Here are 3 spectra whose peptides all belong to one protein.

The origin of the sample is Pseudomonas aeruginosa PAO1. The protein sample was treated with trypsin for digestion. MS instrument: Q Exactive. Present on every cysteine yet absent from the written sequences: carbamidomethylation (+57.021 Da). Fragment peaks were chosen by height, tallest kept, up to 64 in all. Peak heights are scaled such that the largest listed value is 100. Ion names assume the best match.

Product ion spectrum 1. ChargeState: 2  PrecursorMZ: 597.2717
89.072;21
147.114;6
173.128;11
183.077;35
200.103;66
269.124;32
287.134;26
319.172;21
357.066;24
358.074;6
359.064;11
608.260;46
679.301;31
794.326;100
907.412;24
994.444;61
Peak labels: y8 794.33, b2 200.10, y10 994.44, y6 608.26, b2-NH3 183.08, b3-H2O 269.12, y7 679.30, b3 287.13, y9 907.41, y3 319.17
Proposed peptide: AQSLN(+0.98)ASSDSGR
Probability correct: 0.99

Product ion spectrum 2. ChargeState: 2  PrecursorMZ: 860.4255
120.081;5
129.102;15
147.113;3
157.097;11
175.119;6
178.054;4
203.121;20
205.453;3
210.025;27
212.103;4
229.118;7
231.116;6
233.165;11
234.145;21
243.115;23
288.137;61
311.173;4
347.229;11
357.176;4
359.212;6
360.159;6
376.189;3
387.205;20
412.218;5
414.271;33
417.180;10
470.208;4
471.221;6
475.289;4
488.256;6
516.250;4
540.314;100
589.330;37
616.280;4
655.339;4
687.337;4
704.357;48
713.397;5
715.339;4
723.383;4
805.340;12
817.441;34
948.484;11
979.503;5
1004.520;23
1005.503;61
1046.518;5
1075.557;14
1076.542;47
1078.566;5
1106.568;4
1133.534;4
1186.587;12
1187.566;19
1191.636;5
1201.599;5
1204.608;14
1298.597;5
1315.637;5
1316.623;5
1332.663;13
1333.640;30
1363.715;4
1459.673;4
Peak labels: b3 288.14, y9 1005.50, y6 704.36, y10 1076.54, y5 589.33, y7 817.44, y12 1333.64, y2 234.15, int. VM-CO 203.12, b4 387.21, y11-NH3 1187.57, a2 129.10, y11 1204.61, y11-H2O 1186.59, y8 948.48, y3 347.23, b2 157.10, int. GMLN(+0.98) 417.18, int. VE 229.12, int. MVE 360.16, int. LN(+0.98)NQ 471.22, a5 488.26, a4 359.21, int. VM 231.12, y12-H2O 1315.64, y12-NH3 1316.62, int. VEQ 357.18, y4 475.29, b7 715.34, b5 516.25, y6-NH3 687.34, y1 147.11
Proposed peptide: GVMVEQAGMLN(+0.98)NQLSK
Probability correct: 0.95

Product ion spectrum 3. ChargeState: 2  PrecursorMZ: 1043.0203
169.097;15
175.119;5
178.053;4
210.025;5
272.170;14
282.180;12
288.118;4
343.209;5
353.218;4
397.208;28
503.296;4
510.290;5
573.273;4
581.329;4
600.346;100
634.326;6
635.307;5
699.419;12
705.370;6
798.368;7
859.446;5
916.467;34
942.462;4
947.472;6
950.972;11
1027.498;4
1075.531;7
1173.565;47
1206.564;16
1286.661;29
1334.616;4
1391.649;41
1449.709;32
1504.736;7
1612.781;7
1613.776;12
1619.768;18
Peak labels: y12 1391.65, int. PALD 397.21, y14 1619.77, y10 1206.56, y2 272.17, b3 282.18, y17 2+ 950.97, y9 1075.53, y13 1504.74, y8 947.47, y6 705.37, y5 634.33, y3 343.21, y1 175.12, int. PALDI 510.29, y11 1334.62, b6 581.33, y17-NH3 2+ 942.46, b4 353.22
Proposed peptide: ALPALDIGQMQNQAYQAPR
Probability correct: 0.90

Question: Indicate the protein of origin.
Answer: PvdL (pvdL, Q9I157).